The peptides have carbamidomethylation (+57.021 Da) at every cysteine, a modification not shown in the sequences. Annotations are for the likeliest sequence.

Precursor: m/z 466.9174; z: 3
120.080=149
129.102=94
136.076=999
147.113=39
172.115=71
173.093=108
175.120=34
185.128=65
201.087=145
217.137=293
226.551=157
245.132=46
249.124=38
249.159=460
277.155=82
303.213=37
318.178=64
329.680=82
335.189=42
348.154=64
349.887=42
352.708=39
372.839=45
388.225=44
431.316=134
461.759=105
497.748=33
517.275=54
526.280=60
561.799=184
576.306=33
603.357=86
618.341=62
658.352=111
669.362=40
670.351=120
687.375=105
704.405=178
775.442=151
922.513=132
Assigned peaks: 120.080 -> F immonium; 129.102 -> y(1)-H2O; 136.076 -> Y immonium; 147.113 -> y(1); 173.093 -> int. AT; 185.128 -> int. LA; 201.087 -> int. AE; 249.159 -> a(2); 277.155 -> b(2); 303.213 -> y(2); 348.154 -> int. AEF; 352.708 -> y(6)++; 388.225 -> y(7)++; 461.759 -> y(8)++; 517.275 -> y(9)-H2O++; 526.280 -> y(9)++; 561.799 -> y(10)++; 603.357 -> y(5); 618.341 -> y(11)++; 687.375 -> y(6)-NH3; 704.405 -> y(6); 775.442 -> y(7); 922.513 -> y(8)
Putative peptide: YLAEFATGDKRK
Certainty: very strong, 99%
Precursor mass error: +0.0 ppm | Explained intensity: 71% | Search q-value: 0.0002 | Precursor neutral mass: 1397.730 Da | Residues the ladder does not order: G8-K10

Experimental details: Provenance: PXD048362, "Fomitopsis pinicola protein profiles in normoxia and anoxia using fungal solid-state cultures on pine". The sample was prepared from Fomitopsis pinicola. Enzyme: trypsin. The instrument was Orbitrap Exploris 480.